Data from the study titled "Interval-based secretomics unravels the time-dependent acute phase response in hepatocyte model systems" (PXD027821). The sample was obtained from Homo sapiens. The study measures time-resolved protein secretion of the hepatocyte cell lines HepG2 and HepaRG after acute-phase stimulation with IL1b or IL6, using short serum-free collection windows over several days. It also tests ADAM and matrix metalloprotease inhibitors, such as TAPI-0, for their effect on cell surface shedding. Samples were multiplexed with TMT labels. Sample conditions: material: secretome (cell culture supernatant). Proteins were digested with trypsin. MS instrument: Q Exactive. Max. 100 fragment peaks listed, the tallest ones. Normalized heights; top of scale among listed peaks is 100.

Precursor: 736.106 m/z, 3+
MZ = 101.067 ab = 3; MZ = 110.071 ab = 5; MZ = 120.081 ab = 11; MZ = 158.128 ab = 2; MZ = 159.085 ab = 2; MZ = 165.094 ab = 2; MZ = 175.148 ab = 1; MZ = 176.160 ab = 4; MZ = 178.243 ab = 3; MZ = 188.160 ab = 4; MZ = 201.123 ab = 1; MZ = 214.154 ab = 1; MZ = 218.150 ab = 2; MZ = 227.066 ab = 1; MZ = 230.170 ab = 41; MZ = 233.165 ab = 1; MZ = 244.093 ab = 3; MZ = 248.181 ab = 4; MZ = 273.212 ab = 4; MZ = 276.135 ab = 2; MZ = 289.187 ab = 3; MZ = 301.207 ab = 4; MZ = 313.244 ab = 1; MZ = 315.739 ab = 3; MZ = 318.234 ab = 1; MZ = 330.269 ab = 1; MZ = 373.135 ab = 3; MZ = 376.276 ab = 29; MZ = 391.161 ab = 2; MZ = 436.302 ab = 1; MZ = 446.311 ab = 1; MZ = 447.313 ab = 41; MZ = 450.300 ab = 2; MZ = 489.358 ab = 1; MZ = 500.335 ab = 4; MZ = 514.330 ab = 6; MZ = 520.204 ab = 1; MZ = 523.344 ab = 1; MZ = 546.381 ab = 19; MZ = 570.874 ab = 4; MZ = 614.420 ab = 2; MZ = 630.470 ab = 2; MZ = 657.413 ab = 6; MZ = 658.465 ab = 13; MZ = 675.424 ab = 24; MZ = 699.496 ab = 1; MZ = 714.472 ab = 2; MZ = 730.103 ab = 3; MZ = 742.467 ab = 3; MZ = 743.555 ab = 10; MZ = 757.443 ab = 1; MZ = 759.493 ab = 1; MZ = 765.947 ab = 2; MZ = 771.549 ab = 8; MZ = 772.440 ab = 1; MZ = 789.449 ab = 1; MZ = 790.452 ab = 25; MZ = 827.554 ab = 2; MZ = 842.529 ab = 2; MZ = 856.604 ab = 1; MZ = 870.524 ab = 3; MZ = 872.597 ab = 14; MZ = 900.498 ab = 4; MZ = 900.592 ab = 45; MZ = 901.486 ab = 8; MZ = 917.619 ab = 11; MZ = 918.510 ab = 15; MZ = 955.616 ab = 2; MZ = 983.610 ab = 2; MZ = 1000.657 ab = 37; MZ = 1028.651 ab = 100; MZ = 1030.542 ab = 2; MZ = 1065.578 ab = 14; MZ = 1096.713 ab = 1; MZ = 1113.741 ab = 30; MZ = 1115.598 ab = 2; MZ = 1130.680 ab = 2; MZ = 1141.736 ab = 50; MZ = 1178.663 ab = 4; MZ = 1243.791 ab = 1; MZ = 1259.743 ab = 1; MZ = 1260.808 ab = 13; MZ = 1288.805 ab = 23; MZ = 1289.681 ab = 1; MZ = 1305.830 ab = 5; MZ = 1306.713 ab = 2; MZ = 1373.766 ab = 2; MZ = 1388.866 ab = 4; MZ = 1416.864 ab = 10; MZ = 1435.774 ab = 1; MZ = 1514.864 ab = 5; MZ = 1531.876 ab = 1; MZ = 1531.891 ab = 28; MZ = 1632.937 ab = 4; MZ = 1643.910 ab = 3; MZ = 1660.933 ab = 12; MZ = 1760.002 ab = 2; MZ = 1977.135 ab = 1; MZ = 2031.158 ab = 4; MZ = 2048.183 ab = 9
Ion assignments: 376.28 = y1+ +K[+229.1629], 447.31 = y2+ +A, 546.38 = y3+ +V, 675.42 = y4+ +E, 790.45 = y5+ +D, 918.51 = y6+ +Q, 1065.58 = y7+ +F, 1178.66 = y8+ +L, 1306.71 = y9+ +Q, 1435.77 = y10+ +E, 301.21 = b1+ +[+229.1629]-A, 658.47 = b2+ +K[+229.1629], 771.55 = b3+ +L, 900.59 = b4+ +E, 1028.65 = b5+ +Q, 1141.74 = b6+ +L, 1288.81 = b7+ +F, 1416.86 = b8+ +Q, 1531.89 = b9+ +D, 1660.93 = b10+ +E, 1760.00 = b11+ +V, 657.41 = y4-H2O+, 772.44 = y5-H2O+, 900.50 = y6-H2O+, 901.49 = y6-NH3+, 1514.86 = b9-NH3+, 757.44 = b9-H2O++, 1643.91 = b10-NH3+, 273.21 = a1+, 630.47 = a2+, 743.56 = a3+, 872.60 = a4+, 1000.66 = a5+, 1113.74 = a6+, 1260.81 = a7+, 1388.87 = a8+, 1632.94 = a10+, 730.10 = prec-H2O+++, 244.09 = internal-QD, 276.14 = internal-FQ, 373.14 = internal-QDE, 391.16 = internal-FQD, 520.20 = internal-FQDE, 120.08 = imm(F), 230.17 = cleaved tag
Possible identities: {"[+229.1629]-AK[+229.1629]LEQLFQDEVAK[+229.1629]": "99%"}
PTMs: a TMT 6/10/11-plex tag on the N-terminus, a TMT 6/10/11-plex tag on K2 and a TMT 6/10/11-plex tag on K13 | Calculated monoisotopic mass: 2205.2978 Da | Explained intensity: 83% | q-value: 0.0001 | Species: Homo sapiens | Residues the ladder does not order: none